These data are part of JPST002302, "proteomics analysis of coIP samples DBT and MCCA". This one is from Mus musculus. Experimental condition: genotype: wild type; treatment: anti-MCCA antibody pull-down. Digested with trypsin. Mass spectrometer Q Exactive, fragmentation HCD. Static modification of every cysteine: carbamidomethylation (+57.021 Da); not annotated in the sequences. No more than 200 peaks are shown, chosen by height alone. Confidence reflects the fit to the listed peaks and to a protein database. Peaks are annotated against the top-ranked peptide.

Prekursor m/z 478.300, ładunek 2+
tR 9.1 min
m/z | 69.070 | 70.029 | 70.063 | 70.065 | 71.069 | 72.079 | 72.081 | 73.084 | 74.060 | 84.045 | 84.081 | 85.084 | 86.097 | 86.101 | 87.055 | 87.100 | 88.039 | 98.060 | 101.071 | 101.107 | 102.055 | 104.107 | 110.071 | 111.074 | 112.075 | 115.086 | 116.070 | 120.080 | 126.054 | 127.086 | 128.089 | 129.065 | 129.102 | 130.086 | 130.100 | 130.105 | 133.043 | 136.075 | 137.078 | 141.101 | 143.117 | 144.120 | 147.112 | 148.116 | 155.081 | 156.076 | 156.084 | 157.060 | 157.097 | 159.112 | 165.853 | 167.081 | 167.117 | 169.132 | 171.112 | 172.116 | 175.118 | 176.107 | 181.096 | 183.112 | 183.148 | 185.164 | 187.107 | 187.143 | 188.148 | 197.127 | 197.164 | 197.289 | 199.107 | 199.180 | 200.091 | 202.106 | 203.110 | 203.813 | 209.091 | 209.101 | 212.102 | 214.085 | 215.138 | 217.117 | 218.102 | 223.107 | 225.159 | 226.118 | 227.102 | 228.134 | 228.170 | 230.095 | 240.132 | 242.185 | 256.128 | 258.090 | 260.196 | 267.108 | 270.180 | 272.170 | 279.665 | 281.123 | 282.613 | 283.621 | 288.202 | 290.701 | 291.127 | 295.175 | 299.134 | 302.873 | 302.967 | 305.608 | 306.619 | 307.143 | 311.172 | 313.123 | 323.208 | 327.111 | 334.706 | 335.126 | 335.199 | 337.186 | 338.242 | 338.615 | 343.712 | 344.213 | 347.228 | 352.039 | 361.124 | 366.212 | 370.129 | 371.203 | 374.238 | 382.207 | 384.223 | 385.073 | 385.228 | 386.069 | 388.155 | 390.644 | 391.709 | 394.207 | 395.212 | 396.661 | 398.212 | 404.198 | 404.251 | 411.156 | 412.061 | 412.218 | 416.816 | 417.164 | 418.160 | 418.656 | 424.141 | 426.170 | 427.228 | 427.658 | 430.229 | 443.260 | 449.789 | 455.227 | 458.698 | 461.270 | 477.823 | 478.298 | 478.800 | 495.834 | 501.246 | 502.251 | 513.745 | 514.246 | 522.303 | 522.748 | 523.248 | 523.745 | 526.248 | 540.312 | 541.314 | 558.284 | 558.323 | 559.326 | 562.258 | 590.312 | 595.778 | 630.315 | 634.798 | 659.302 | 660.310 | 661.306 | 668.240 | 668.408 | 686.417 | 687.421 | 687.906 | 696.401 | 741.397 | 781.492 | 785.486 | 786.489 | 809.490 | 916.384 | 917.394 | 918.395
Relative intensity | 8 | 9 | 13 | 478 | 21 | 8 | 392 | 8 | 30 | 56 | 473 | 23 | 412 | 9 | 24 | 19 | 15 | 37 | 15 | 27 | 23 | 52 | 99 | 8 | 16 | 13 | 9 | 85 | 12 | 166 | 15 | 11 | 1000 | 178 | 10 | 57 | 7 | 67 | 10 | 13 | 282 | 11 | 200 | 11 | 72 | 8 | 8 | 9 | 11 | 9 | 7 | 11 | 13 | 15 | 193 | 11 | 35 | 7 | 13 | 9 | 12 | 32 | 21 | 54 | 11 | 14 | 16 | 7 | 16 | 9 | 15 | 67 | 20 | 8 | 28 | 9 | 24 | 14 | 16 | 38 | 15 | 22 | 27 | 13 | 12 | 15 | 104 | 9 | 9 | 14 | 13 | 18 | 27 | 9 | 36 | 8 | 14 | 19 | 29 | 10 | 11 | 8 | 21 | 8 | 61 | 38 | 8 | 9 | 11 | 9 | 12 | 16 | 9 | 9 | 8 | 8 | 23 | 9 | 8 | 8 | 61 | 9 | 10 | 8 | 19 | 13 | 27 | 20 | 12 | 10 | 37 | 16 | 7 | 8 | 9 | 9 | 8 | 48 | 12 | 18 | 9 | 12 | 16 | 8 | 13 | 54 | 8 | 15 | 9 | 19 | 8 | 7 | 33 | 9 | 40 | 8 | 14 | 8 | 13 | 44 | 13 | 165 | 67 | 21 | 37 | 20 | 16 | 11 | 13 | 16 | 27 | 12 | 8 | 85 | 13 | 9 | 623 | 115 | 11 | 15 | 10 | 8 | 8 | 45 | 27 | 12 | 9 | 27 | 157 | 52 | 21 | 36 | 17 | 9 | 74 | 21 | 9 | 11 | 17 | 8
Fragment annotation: 147.112 is y1, 260.196 is y2, 347.228 is y3, 404.251 is y4, 461.270 is y5, 558.323 is y6, 279.665 is y6^2, 686.417 is y7, 343.712 is y7^2, 785.486 is y8, 449.789 is y9^2, 171.112 is b2, 270.180 is b3, 696.401 is b8, 809.490 is b9, 129.102 is y1-18, 130.086 is y1-17, 443.260 is y5-18, 540.312 is y6-18, 668.408 is y7-18, 334.706 is y7-18^2, 335.199 is y7-17^2, 143.117 is a2, 242.185 is a3, 781.492 is a9, 478.298 is precursor^2, 127.086 is internal-PG-28, 155.081 is internal-PG, 212.102 is internal-PGG, 228.170 is internal-VK, 299.134 is internal-PGGS, 412.218 is internal-PGGSL, 70.065 is imm. P, 72.081 is imm. V, 84.081 is imm. K-17, 86.097 is imm. L/I, 101.107 is imm. K, 71.069 is imm. P 13C, 73.084 is imm. V 13C, 85.084 is imm. K-17 13C, 87.100 is imm. L/I 13C, 128.089 is internal-PG-28 13C, 130.105 is y1-18 13C, 144.120 is a2 13C, 148.116 is y1 13C, 156.084 is internal-PG 13C, 172.116 is b2 13C, 344.213 is y7^2 13C, 478.800 is precursor^2 13C, 541.314 is y6-18 13C, 559.326 is y6 13C, 687.421 is y7 13C, 786.489 is y8 13C
Assignment: GLVKPGGSLK 0.99
Formula: C43H78N12O12; Explained intensity: 70%; Measured neutral mass: 954.585 Da; Peptide ends: one end was not made by the enzyme; Stretches of unproven order: none